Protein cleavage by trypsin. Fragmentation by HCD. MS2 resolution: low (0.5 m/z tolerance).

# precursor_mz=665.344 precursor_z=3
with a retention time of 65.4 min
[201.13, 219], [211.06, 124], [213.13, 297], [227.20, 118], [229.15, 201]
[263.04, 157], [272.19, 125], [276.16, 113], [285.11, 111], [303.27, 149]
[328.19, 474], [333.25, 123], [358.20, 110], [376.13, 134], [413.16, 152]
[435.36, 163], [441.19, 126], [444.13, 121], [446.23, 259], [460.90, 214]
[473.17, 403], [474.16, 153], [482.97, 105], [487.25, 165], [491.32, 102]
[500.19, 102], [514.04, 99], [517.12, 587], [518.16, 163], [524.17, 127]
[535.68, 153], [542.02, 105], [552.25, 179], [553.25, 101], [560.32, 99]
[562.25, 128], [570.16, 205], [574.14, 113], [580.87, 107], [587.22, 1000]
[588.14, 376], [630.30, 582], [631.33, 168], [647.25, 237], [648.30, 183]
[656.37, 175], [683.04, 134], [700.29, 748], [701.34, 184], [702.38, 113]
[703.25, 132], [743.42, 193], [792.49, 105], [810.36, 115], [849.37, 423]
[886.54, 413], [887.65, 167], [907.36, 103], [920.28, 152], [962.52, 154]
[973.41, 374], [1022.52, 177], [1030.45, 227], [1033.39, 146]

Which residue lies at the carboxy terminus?
Arginine, written R.

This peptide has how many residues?
A total of 17 residues.

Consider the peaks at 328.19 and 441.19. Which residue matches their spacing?
A difference of 113.00 is observed; it matches leucine or isoleucine (L/I), residue mass 113.08.

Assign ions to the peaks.
y4 473.17
y5 587.22
y6 700.29
y7 886.54
y8 973.41
y8²⁺ 487.25
y9 1030.45
b2 213.13
b3 328.19
b4 441.19
b6 703.25
y2-H2O 285.11
a4 413.16
y5-NH3 or b5-H2O 570.16
y4 iso1 474.16
y5 iso1 588.14
y6 iso1 701.34
y7 iso1 887.65

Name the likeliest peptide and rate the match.
IVDIFDFNGSWINGLQR (confident)